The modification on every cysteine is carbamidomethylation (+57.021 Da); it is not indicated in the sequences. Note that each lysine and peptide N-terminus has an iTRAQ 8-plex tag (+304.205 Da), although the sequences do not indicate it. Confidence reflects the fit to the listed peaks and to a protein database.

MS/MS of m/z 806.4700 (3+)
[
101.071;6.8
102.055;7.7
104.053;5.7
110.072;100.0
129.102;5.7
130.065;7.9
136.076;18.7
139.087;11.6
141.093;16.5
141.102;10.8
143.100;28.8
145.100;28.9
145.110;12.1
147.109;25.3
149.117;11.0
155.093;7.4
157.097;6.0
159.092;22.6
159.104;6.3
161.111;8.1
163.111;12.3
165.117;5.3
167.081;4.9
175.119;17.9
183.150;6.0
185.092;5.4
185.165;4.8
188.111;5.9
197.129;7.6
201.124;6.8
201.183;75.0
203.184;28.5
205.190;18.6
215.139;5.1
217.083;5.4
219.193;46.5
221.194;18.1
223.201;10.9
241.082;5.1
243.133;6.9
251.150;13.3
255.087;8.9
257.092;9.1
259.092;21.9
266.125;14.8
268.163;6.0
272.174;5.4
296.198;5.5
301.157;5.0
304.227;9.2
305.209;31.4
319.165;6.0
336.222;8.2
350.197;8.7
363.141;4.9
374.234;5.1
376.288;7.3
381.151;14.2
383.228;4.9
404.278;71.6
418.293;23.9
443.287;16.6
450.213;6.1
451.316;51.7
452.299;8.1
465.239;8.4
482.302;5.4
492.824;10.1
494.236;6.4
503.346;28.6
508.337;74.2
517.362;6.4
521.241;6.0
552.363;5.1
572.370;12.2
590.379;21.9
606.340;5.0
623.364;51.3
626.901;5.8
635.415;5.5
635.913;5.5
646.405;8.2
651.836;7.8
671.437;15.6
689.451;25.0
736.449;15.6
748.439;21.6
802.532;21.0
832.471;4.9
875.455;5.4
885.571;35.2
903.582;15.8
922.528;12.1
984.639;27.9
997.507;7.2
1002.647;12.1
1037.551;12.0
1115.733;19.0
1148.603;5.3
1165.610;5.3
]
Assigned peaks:
| m/z | ion |
|---|---|
| 451.316 | y1 |
| 508.337 | y2 |
| 623.364 | y3 |
| 736.449 | y4 |
| 922.528 | y5 |
| 1037.551 | y6 |
| 1165.610 | y7 |
| 651.836 | y8 2+ |
| 404.278 | b1 |
| 503.346 | b2 |
| 590.379 | b3 |
| 689.451 | b4 |
| 802.532 | b5 |
| 903.582 | b6 |
| 1002.647 | b7 |
| 1115.733 | b8 |
| 626.901 | b9 2+ |
| 748.439 | b11 2+ |
| 606.340 | y3-NH3 |
| 572.370 | b3-H2O |
| 671.437 | b4-H2O |
| 885.571 | b6-H2O |
| 984.639 | b7-H2O |
| 832.471 | b12-H2O 2+ |
| 376.288 | a1 |
| 197.129 | internal LT-H2O |
| 201.124 | internal TV |
| 215.139 | internal LT |
| 251.150 | internal LH |
| 266.125 | internal HQ |
| 381.151 | internal HQD |
| 494.236 | internal LHQD |
| 101.071 | imm(Q) |
| 110.072 | imm(H) |
| 159.092 | imm(W) |
| 305.209 | cleaved tag |
Top candidate: VVSVLTVLHQDWLN[+0.9840]GK (prob. 0.99)
Formula: C97[13C]14H181N27[15N]2O30
Calculated monoisotopic mass: 2416.3940 Da
Mass error: -2.4 ppm
Residues whose order the peaks leave open: none

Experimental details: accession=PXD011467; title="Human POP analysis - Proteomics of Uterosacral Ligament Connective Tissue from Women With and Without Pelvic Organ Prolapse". The biological material was derived from Homo sapiens. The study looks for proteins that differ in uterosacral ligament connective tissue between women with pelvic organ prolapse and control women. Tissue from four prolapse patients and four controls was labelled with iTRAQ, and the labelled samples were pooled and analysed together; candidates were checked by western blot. Recorded for this sample: material: uterosacral ligament connective tissue. Protease: trypsin. Mass spectrometer: Q Exactive.